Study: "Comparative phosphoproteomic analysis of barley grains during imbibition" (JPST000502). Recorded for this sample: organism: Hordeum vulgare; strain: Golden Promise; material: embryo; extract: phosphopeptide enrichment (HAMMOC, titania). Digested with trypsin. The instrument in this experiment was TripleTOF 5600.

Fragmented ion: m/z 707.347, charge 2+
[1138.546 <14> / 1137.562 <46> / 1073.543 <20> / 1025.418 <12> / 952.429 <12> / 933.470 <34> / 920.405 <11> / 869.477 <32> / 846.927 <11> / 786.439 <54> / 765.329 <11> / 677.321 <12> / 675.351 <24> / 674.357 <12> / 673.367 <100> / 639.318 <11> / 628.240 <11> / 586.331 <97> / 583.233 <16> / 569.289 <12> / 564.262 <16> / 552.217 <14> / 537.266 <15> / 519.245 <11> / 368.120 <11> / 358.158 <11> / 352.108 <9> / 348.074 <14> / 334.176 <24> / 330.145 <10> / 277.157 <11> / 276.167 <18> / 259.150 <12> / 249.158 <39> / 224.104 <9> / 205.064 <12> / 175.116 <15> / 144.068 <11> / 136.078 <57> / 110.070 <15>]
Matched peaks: 175.116 [y1+]; 276.167 [y2+]; 586.331 [y5+]; 673.367 [y6+]; 786.439 [y7+]; 933.470 [y8+]; 1137.562 [y10+]; 277.157 [b2+]; 334.176 [b3+]; 628.240 [b5+]; 1138.546 [b10+]; 1073.543 [y10-CH4SO+]; 249.158 [a2+]; 675.351 [precursor-CH4SO++]; 205.064 [int(GM(+15.99))]; 136.078 [immonium Y]
Proposed sequence: LYGM(+15.99)M(+15.99)LSPNVTR, probability 0.99
Modified residues: oxidation on M4 and oxidation on M5 | Elemental formula: C60H100N16O19S2 | Theoretical neutral mass: 1412.6792 Da | Backbone bonds with an ion: 8 of 11 | Precursor neutral mass: 1412.679 Da | Residues the ladder does not order: L1-Y2, P8-V10